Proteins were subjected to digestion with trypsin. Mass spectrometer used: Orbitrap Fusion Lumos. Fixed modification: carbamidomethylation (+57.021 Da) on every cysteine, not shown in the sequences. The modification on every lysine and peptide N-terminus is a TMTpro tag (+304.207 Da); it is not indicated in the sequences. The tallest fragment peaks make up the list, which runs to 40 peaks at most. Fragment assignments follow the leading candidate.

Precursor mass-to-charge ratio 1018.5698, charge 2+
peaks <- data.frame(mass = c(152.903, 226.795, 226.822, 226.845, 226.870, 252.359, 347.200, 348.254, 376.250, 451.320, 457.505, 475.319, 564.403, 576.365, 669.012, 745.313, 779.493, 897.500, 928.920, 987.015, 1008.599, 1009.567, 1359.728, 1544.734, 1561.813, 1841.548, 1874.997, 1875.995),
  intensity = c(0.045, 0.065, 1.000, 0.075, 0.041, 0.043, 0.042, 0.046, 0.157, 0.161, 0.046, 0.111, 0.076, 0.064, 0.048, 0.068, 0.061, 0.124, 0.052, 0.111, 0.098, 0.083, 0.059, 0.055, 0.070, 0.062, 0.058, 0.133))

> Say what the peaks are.
- 451.320: y1 +K
- 564.403: y2 +I
- 779.493: y4 +SQ
- 1008.599: y7 +GTA
- 1359.728: y10 +GYM
- 1561.813: y12 +TT
- 376.250: b1 +A
- 475.319: b2 +V
- 576.365: b3 +T
- 897.500: b6 +TGY
- 348.254: a1
- 1009.567: prec-H2O++

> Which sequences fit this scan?
#1 AVTTGYMGTASQIK | secure, 99%

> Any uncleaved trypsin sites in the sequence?
No.